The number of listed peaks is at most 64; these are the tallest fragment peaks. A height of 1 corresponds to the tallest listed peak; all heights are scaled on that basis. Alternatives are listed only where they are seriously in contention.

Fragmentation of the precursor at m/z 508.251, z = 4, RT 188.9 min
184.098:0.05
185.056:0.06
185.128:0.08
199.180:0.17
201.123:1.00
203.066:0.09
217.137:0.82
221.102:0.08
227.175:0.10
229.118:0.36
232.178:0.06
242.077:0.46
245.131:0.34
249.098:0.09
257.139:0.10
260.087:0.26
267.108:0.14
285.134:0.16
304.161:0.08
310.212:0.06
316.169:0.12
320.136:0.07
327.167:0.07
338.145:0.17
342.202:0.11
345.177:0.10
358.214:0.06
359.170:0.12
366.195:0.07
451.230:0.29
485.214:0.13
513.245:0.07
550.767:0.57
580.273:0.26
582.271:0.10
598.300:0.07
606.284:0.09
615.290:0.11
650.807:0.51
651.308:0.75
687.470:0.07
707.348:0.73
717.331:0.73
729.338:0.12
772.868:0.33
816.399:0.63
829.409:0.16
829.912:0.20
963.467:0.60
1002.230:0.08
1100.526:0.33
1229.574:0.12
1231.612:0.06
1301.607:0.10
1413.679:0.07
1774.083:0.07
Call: GSDILMLAEHFVHEFER 99%
Mods: none; Chemical formula: C91H136N24O27S; Share of listed intensity explained: 91%; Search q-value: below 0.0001; Protein: Sigma-54-dependent transcriptional regulator (CT1497, Q8KCC5); Position in protein: 182-198; Taxon: Chlorobaculum tepidum; Measured neutral mass: 2028.975 Da; Order taken from the database: G1-D3, E16-R17
Annotated peaks: 185.056 (internal SD-H2O), 185.128 (internal LA), 199.180 (internal IL-CO), 201.123 (internal DI-CO), 203.066 (internal SD), 217.137 (internal LM-CO), 227.175 (internal IL), 229.118 (internal DI), 242.077 (b3-H2O), 245.131 (internal LM), 249.098 (internal EH-H2O), 257.139 (internal HF-CO), 260.087 (b3), 267.108 (internal EH), 285.134 (internal HF), 304.161 (y2), 316.169 (internal MLA), 320.136 (internal AEH-H2O), 338.145 (internal AEH), 342.202 (internal DIL), 358.214 (internal ILM), 359.170 (y5^2), 451.230 (y3), 485.214 (internal AEHF), 513.245 (internal EHFV), 550.767 (y8^2), 580.273 (y4), 606.284 (y9-H2O^2), 615.290 (y9^2), 650.807 (y10^2), 651.308 (y10^2 isotope), 707.348 (y11^2), 717.331 (y5), 772.868 (y12^2), 816.399 (y6), 829.409 (y13^2), 829.912 (y13^2 isotope), 963.467 (y7), 1100.526 (y8), 1229.574 (y9), 1413.679 (y11)

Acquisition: The analysed material came from Chlorobaculum tepidum TLS. The sample: material: whole cell lysate; time: 20 hours post incubation. Proteins were digested with trypsin. Acquired with HCD fragmentation.